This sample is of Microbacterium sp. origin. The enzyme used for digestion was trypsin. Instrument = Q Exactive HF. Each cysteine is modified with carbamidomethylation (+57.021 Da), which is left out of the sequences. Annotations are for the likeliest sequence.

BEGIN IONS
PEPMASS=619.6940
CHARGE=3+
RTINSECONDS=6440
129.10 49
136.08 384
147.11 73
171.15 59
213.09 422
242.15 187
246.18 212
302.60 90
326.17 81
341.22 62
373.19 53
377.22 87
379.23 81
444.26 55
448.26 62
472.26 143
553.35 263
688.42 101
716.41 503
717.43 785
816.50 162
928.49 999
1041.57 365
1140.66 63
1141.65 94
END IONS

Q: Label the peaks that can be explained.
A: b8 (928.49), y7 (717.43), b6 (716.41), internal PD (213.09), imm(Y) (136.08), b9 (1041.57), b5 (553.35), y2 (246.18), internal GLA (242.15), y8 (816.50), a6 (688.42), y3 (377.22), internal PDL (326.17), y1 (147.11), y4 (448.26), internal VGLA (341.22), internal GLAM (373.19), y1-H2O (129.10)

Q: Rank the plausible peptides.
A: RPISVYPDLVVGLAMVK
Confidence in the match: firm, 99%

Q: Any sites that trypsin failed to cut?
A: None were missed.

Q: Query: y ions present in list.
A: y1, y2, y3, y4, y7 and y8.